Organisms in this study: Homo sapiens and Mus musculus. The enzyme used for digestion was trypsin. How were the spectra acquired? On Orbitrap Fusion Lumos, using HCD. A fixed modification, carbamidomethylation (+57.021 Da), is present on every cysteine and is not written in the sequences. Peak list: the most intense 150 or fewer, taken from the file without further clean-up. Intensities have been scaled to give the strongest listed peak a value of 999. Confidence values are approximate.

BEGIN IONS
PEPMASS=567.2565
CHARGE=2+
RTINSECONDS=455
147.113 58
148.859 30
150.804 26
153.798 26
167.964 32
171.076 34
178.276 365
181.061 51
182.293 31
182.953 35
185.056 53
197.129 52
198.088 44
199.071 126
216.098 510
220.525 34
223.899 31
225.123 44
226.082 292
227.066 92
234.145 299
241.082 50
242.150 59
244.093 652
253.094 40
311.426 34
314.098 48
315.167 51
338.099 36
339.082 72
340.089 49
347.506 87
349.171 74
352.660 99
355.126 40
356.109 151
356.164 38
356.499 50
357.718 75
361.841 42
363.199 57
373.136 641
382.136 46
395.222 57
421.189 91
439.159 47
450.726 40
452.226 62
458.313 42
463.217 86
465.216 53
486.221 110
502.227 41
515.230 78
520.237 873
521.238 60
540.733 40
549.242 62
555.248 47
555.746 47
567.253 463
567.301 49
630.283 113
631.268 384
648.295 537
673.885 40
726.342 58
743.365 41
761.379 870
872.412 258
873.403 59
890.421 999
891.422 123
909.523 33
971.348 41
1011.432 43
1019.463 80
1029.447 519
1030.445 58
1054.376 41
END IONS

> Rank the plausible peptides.
* NEELQGNDSK [0.99]

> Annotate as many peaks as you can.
[(890.421, "y8"), (520.237, "y5"), (761.379, "y7"), (244.093, "b2"), (373.136, "b3"), (648.295, "y6"), (216.098, "a2"), (567.253, "parent(2+)"), (631.268, "y6-NH3"), (234.145, "y2"), (226.082, "b2-H2O"), (872.412, "y8-H2O"), (356.109, "b3-NH3"), (891.422, "y8 13C"), (630.283, "y6-H2O"), (486.221, "b4"), (227.066, "b2-NH3"), (463.217, "y4"), (1019.463, "y9"), (349.171, "y3"), (521.238, "y5 13C"), (242.150, "internal-LQ"), (873.403, "y8-NH3"), (147.113, "y1"), (743.365, "y7-H2O"), (502.227, "y5-H2O"), (355.126, "b3-H2O")]

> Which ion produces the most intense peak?
What appears at m/z 890.421 is y8, namely the last 8 residues (ELQGNDSK), charge 1+.

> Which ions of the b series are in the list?
b2, b3 and b4.

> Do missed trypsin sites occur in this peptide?
Missed sites: 0.